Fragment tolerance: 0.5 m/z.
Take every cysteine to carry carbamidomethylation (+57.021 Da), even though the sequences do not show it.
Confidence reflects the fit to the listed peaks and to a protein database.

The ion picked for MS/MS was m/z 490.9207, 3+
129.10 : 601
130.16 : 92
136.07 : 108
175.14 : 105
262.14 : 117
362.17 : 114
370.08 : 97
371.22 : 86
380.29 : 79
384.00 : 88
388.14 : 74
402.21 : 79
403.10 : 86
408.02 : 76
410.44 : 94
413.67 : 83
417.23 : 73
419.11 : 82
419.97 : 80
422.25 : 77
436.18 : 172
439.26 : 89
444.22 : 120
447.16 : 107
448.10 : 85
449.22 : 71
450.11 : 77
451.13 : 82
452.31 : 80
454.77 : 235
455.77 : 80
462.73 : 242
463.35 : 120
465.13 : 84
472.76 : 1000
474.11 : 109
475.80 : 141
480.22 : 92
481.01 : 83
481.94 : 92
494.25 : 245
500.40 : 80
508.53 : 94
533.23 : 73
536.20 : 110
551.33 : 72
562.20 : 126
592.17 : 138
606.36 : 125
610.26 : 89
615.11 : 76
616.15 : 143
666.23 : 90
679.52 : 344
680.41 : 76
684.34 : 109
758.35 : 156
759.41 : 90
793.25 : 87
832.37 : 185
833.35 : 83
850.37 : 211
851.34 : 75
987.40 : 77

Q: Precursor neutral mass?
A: Mass (neutral) 1469.740 Da, computed as (m/z − 1.00728) × 3.

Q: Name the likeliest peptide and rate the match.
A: LKEIHGNSGVCTR (confidence 99%)

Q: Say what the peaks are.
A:
* 175.14 = y1
* 419.11 = y3-NH3
* 436.18 = y3
* 494.25 = y9²⁺
* 592.17 = y5
* 679.52 = y12²⁺
* 793.25 = y7
* 832.37 = y8-H2O
* 833.35 = y8-H2O M+1
* 850.37 = y8
* 851.34 = y8 M+1
* 987.40 = y9